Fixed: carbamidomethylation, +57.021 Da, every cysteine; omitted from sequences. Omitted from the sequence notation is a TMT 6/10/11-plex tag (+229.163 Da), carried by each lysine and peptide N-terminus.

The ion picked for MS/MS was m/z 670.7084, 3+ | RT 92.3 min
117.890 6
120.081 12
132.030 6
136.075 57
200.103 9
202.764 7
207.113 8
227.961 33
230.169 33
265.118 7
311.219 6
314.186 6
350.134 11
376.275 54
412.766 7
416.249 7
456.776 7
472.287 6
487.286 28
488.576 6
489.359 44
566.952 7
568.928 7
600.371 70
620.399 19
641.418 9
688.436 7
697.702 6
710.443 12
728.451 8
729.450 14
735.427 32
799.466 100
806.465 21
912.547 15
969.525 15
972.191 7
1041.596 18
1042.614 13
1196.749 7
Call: WAIAQIEYADMLK - confident, 99%
PTMs: only the fixed ones
Formula: C88[13C]8H150N18[15N]2O24S
Calculated monoisotopic mass: 2009.1062 Da
Bonds covered: 11 of 12
From protein: Dynein heavy chain, cytoplasmic (Dhc64C, P37276)
Location: 3381-3393
Order not fixed by the main ion series: A4-Q5
Annotated peaks:
m/z 376.275: y1
m/z 489.359: y2
m/z 620.399: y3
m/z 735.427: y4
m/z 806.465: y5
m/z 969.525: y6
m/z 416.249: b1
m/z 487.286: b2
m/z 600.371: b3
m/z 799.466: b5
m/z 912.547: b6
m/z 1041.596: b7
m/z 200.103: internal AQ
m/z 350.134: internal YAD
m/z 136.075: imm(Y)
m/z 230.169: whole tag

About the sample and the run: Biological source: Drosophila melanogaster. The sample: material: embryos; time: 18-24 h after egg laying; extract: anti-HA immunoprecipitation; mixed conditions: BRWD3-HA IP and Oregon-R control IP, 3 replicates each. Enzyme used for proteolysis: trypsin. Which instrument and fragmentation? Orbitrap Fusion and HCD.